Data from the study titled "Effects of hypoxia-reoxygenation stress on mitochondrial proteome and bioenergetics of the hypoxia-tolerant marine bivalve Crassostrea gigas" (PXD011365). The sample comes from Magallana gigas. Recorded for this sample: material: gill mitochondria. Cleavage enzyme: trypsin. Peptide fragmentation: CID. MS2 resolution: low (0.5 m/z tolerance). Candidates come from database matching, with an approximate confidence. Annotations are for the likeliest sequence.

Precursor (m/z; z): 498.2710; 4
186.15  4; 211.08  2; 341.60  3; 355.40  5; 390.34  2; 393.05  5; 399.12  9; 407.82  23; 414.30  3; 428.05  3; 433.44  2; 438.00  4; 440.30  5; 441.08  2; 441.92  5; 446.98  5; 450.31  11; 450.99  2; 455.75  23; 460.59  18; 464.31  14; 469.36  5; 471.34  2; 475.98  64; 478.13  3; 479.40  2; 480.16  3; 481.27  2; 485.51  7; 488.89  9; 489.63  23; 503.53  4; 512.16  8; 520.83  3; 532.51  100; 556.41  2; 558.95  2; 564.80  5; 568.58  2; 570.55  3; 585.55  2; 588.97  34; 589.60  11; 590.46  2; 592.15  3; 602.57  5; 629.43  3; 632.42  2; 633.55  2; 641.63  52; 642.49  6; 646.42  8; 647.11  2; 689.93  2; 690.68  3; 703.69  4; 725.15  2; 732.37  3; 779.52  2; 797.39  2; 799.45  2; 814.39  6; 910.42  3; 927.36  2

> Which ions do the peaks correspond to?
732.37: y_6; 475.98: y_8(2+); 532.51: y_9(2+); 588.97: y_10(2+); 646.42: y_11(2+); 186.15: b_2; 414.30: b_4; 814.39: b_8; 407.82: b_8(2+); 927.36: b_9; 464.31: b_9(2+)

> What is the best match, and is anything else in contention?
GKLDGNNDLIAFSQKLEK - 0.99

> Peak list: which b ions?
b2, b4, b8 and b9.

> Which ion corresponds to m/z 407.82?
Ion b_8(2+) is the peak at m/z 407.82: the first 8 residues (GKLDGNND), charge 2+.